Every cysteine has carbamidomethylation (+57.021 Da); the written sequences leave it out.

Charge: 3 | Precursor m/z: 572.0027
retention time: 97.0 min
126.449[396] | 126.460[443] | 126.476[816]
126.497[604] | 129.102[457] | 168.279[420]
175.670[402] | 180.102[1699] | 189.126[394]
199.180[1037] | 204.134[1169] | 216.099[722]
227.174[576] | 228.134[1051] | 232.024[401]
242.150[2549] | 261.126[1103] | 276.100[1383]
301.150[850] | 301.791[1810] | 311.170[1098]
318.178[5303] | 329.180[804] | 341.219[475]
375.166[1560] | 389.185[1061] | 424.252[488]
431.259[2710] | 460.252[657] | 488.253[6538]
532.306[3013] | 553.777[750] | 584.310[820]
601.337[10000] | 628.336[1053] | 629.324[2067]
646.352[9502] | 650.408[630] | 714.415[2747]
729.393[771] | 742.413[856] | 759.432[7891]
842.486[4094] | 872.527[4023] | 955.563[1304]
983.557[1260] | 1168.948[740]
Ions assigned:
| m/z | ion |
|---|---|
| 204.134 | y2+ |
| 318.178 | y3+ |
| 431.259 | y4+ |
| 532.306 | y5+ |
| 646.352 | y6+ |
| 759.432 | y7+ |
| 872.527 | y8+ |
| 261.126 | b2+ |
| 389.185 | b3+ |
| 488.253 | b4+ |
| 601.337 | b5+ |
| 714.415 | b6+ |
| 842.486 | b7+ |
| 955.563 | b8+ |
| 129.102 | y1-H2O+ |
| 301.150 | y3-NH3+ |
| 628.336 | y6-H2O+ |
| 629.324 | y6-NH3+ |
| 742.413 | y7-NH3+ |
| 983.557 | y9-NH3+ |
| 424.252 | b4-CH4SO+ |
| 584.310 | b5-NH3+ |
| 199.180 | int. LL-CO |
| 216.099 | int. NT |
| 227.174 | int. LL |
| 228.134 | int. QV |
| 242.150 | int. LQ |
| 276.100 | int. M(ox)Q |
| 311.170 | int. LNT-H2O |
| 329.180 | int. LNT |
| 341.219 | int. QVL |
| 375.166 | int. M(ox)QV |
Peptide call: IM(ox)QVLLQLLNTINGK
Est. probability: 0.99
Modified residues: oxidation on M2
Mass error: +0.2 ppm
Explained intensity: 88%
Bond coverage: 12 of 14
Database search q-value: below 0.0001
Residues whose order the peaks leave open: I1-M2, G14-K15

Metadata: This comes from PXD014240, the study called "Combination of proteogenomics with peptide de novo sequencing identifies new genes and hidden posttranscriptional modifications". The sample is from Sordaria macrospora. Conditions of this sample: strain: R19027 (wild type); genotype: wild type; genome: PRJNA391581; material: mycelium; time: 7 days; medium: BMM liquid medium; method: trypsin digestion, pH 8. Peptides were generated by digestion with trypsin.